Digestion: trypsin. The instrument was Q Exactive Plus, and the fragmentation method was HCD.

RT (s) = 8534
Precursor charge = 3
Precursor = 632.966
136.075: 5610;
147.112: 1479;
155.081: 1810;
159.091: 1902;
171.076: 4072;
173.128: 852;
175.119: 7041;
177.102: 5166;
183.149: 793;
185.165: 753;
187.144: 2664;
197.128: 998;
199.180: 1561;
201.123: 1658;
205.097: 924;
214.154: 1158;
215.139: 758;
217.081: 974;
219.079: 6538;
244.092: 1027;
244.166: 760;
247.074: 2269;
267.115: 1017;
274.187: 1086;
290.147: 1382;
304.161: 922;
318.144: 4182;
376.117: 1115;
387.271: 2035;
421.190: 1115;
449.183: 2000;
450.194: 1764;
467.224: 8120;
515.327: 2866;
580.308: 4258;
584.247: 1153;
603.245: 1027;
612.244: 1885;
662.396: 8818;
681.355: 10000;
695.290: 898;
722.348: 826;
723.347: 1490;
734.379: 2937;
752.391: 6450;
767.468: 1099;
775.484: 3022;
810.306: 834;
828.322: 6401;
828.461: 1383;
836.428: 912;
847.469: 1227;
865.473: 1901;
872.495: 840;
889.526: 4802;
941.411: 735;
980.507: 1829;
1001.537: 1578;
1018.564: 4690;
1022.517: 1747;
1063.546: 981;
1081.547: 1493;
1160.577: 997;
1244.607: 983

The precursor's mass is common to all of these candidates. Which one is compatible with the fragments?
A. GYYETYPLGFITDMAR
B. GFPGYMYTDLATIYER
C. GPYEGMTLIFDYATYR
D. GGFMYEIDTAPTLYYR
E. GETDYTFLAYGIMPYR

The answer is B. The b and y ions that match come to 1 for A, 11 for B, 3 for C, 1 for D and 1 for E.

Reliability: almost certain, 99%
Ions assigned:
Imm-Y 136.075
y1 175.119
a2 177.102
b2 205.097
y2 304.161
int. PGY 318.144
int. PGYM 449.183
y3-NH3 450.194
y3 467.224
y4 580.308
int. PGYMY 612.244
y5 681.355
y6-H2O 734.379
y6 752.391
y7-H2O 847.469
y7 865.473
y8 980.507
y9-H2O 1063.546
y9 1081.547
y10 1244.607
Apparently also in the isolation window: DMENLFQLVR/2 at m/z 632.82, with b2 247.074, y2 274.187, b3 376.117, y3 387.271, y4 515.327, b5 603.245, y5 662.396, y6 775.484, y7 889.526, y8 1018.564